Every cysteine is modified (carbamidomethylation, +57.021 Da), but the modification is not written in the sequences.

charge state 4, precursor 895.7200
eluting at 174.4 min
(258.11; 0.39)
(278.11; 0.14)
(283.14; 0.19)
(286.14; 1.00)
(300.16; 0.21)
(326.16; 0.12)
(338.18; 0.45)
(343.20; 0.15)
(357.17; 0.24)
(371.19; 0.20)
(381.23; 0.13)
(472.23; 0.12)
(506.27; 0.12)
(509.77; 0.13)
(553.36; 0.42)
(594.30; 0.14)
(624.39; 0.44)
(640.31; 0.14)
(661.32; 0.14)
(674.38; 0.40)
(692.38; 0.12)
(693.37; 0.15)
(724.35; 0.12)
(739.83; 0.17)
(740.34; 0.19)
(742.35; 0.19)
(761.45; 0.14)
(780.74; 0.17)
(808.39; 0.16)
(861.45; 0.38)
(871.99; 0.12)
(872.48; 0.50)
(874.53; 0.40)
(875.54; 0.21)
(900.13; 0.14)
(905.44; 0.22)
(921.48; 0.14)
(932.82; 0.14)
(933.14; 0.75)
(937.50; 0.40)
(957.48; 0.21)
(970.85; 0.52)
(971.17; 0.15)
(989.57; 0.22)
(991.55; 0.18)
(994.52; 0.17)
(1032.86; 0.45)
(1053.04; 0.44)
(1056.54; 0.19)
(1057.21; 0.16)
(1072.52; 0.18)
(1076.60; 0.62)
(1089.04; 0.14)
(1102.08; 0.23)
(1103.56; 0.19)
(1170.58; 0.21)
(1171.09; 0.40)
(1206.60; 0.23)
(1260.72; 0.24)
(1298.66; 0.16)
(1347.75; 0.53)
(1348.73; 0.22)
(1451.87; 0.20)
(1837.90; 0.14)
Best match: GKKVADALTN(deam)AVAHVDDMPNALSALSDLHAHKLR
Match confidence: tentative
Runners-up: GKKVADALTNAVAHVDDMPN(deam)ALSALSDLHAHKLR, tentative
The fragments leave the site open.
From protein: Hemoglobin subunit alpha (HBA1, P69905)
Protein positions: 60-93
Precursor neutral mass: 3578.851 Da
Fragment annotation for the leading candidate: 553.36 y4 | 624.39 y5 | 761.45 y6 | 381.23 y6++ | 874.53 y7 | 989.57 y8 | 1076.60 y9 | 1260.72 y11 | 1347.75 y12 | 674.38 y12++ | 871.99 y16++ | 937.50 y17++ | 1102.08 y20++ | 1170.58 y21++ | 780.74 y21+++ | 933.14 y26+++ | 970.85 y27+++ | 994.52 y28+++ | 1032.86 y29+++ | 1056.54 y30+++ | 1837.90 b18 | 258.11 internal ADA | 283.14 internal PNA | 286.14 internal VAD | 300.16 internal DAL | 343.20 internal ALSA | 357.17 internal VADA | 371.19 internal ADAL | 1171.09 y21++ isotope

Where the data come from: The material is from Homo sapiens. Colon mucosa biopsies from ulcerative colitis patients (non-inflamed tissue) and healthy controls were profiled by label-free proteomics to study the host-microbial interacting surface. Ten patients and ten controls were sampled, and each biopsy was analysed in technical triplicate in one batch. Sample details: material: colon mucosa biopsy (sigmoid); clinical group: ulcerative colitis (non-inflamed tissue); method: nanoLC C18, Q Exactive Plus, positive DDA, label-free. Fragmentation: HCD.